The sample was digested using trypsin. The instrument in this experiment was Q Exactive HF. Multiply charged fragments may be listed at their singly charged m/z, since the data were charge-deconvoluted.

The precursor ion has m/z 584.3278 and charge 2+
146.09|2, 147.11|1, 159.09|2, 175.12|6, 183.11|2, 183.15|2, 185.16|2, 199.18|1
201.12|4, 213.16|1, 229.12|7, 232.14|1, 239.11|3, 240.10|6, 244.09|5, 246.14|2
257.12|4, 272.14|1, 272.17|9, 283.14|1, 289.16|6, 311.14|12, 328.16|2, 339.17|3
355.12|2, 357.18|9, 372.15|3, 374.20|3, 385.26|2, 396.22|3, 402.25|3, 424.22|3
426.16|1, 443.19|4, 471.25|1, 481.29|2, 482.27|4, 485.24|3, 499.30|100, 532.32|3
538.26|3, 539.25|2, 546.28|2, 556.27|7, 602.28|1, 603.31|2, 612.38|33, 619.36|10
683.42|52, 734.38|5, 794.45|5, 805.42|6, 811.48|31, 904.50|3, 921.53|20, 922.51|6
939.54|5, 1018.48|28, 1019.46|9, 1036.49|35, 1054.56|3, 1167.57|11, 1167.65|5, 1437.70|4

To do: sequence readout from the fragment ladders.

Precursor neutral mass is 1166.641 Da (m/z 584.3278, charge state 2+).

Reading from the C-terminal end, the y series starts at water plus a proton (19.018):
y1 175.12: +156.10 = R
y2 232.14: +57.02 = G
y3 289.16: +57.02 = G
y4 402.25: +113.09 = L/I
y5 499.30: +97.05 = P
y6 612.38: +113.08 = L/I
y7 683.42: +71.04 = A
y8 811.48: +128.06 = Q
y9 939.54: +128.06 = Q
y10 1054.56: +115.02 = D
From: last y ion; to: whole peptide (MH+); difference: 113.09 = L/I

The b ladder begins at 1.007 (a proton) and is read from the N-terminus:
b2 229.12: +228.11 = a gap consistent with D + L/I, or E + V, or M + P
b3 357.18: +128.06 = Q
b4 485.24: +128.06 = Q
b5 556.27: +71.03 = A

We match the spectrum to LDQQALPLGGR, calculated mass 1166.641 Da. The ladders do not distinguish L from I.

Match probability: 0.99
Annotation: y5 = 499.30 | y7 = 683.42 | y6 = 612.38 | y8 = 811.48 | b3 = 357.18 | b2 = 229.12 | b5 = 556.27 | y9-NH3 = 922.51 | y1 = 175.12 | y3 = 289.16 | precursor = 1167.65 | int(DQ) = 244.09 | y8-NH3 = 794.45 | y9 = 939.54 | int(QQ) = 257.12 | a2 = 201.12 | y5-NH3 = 482.27 | int(DQQA) = 443.19 | int(DQQ) = 372.15 | b4 = 485.24 | y4 = 402.25 | b5-H2O = 538.26 | y10 = 1054.56 | b3-H2O = 339.17 | b5-NH3 = 539.25 | int(QQA) = 328.16 | y3-NH3 = 272.14 | y2 = 232.14